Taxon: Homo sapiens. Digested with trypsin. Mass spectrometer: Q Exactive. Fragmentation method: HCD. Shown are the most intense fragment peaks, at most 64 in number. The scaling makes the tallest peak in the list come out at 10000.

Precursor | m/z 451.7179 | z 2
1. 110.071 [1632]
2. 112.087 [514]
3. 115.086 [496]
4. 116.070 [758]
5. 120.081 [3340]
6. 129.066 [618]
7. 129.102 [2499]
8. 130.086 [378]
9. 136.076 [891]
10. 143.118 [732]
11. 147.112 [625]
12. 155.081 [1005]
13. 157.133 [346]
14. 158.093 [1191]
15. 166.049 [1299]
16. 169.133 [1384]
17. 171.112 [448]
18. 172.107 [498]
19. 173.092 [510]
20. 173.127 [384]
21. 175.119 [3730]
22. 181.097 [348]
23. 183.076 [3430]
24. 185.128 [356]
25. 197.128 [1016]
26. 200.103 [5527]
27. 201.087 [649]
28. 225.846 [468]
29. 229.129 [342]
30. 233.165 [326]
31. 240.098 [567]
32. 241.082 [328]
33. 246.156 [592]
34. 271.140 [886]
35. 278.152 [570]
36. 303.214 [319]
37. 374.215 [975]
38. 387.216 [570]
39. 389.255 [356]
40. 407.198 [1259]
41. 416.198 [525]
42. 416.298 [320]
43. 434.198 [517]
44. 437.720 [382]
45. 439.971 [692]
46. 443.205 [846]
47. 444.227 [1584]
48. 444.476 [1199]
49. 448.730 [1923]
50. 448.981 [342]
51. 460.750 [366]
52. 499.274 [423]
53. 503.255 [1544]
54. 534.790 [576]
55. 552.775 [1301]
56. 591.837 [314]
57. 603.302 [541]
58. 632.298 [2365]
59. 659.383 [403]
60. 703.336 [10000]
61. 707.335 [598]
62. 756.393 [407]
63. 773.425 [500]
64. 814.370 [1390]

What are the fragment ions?
175.119 → y1
246.156 → y2
374.215 → y3
503.255 → y4
632.298 → y5
703.336 → y6
416.198 → y7++
200.103 → b2
271.140 → b3
158.093 → y1-NH3
229.129 → y2-NH3
814.370 → y7-NH3
407.198 → y7-H2O++
183.076 → b2-NH3
172.107 → a2
443.205 → p-NH3++
173.092 → internal-AE-CO
201.087 → internal-AE
112.087 → imm(R-NH3)

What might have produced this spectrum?
AQAEEQAR (prob. 0.99)

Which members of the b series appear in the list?
b2 and b3.